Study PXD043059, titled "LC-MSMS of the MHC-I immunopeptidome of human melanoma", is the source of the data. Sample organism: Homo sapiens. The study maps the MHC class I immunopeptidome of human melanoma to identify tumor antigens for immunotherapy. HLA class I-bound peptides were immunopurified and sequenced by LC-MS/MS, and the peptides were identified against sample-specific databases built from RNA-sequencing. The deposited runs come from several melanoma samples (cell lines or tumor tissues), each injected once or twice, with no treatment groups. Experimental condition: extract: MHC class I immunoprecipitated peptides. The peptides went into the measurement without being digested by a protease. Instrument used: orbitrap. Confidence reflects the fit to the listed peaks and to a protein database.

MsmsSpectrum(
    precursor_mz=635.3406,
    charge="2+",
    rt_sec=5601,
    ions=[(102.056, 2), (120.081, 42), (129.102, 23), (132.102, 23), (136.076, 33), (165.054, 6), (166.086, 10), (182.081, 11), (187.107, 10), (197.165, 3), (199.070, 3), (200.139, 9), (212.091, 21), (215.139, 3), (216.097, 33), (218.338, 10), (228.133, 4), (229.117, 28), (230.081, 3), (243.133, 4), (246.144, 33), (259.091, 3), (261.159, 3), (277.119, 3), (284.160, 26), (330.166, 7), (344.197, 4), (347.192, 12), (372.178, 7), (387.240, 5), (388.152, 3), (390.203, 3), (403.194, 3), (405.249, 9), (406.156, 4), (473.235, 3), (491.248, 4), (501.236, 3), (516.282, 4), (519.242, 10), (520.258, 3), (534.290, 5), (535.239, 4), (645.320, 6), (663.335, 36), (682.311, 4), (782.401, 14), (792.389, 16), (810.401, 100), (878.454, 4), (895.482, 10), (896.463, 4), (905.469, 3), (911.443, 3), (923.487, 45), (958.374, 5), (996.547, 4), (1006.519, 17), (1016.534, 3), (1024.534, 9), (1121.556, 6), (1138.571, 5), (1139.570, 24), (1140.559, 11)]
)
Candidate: KYLEEFITNI
Estimated probability: 99%
Mods: none; Molecular formula: C60H92N12O18; Calculated monoisotopic mass: 1268.6653 Da; Mass error: +1.1 ppm; Explained intensity: 68%; Protein's organism: Homo sapiens
Matched peaks: y1 132.102, y2 246.144, y3 347.192, b3 405.249, b4 534.290, b5 663.335, b6 810.401, b7 923.487, b8 1024.534, b9 1138.571, y2-H2O 228.133, y2-NH3 229.117, y3-NH3 330.166, b3-H2O 387.240, b4-H2O 516.282, b5-H2O 645.320, b6-H2O 792.389, b7-H2O 905.469, b8-H2O 1006.519, b9-NH3 1121.556, internal IT 215.139, internal TN 216.097, internal LE 243.133, internal EE 259.091, internal FI 261.159, internal EF 277.119, internal LEE 372.178, internal EFI 390.203, internal EFIT 491.248, internal LEEF 519.242, internal YLEE 535.239, immonium E 102.056, immonium F 120.081, immonium Y 136.076